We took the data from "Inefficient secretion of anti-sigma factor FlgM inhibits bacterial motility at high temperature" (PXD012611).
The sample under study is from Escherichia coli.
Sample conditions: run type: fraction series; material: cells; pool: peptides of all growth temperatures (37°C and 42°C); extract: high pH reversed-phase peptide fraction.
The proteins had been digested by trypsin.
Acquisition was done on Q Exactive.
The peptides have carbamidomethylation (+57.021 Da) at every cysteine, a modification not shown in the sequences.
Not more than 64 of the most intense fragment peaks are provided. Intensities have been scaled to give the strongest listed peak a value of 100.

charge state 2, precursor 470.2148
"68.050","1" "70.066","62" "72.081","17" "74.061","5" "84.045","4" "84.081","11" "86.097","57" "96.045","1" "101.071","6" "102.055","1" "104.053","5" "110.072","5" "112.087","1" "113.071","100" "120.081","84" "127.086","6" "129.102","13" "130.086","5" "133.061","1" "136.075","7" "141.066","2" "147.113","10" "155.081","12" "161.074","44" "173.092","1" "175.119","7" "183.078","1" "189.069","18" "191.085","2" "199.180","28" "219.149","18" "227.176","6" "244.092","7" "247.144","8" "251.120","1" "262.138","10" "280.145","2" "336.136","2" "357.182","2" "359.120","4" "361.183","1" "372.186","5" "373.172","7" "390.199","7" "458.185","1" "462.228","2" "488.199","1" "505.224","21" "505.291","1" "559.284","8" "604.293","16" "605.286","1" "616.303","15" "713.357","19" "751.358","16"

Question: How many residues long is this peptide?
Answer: Length: 8 residues.

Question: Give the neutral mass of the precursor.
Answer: The m/z less the proton mass (1.00728), all multiplied by 2, is 938.415 Da.

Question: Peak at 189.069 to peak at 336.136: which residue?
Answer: With a residue mass of 147.068, phenylalanine (F) matches the gap of 147.067.

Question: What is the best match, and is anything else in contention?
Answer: GMFVDQDK (confidence 99%)

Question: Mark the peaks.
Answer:
| m/z | ion |
|---|---|
| 120.08 | F immonium |
| 161.07 | a2 |
| 505.22 | y4 |
| 189.07 | b2 |
| 72.08 | V immonium |
| 604.29 | y5 |
| 751.36 | y6 |
| 129.10 | y1-H2O |
| 84.08 | K-NH3 immonium |
| 262.14 | y2 |
| 147.11 | y1 |
| 390.20 | y3 |
| 373.17 | y3-NH3 |
| 101.07 | Q immonium |
| 130.09 | y1-NH3 |
| 372.19 | y3-H2O |
| 104.05 | M immonium |
| 359.12 | internal-DQD |
| 84.05 | Q-NH3 immonium |
| 336.14 | b3 |
| 458.19 | internal-VDQD |
| 488.20 | y4-NH3 |
Likely interfering peptide: LLPGPTGER (2+), giving y1 175.12, b2 227.18, y3 361.18, y4 462.23, y5 559.28, y6 616.30, y7 713.36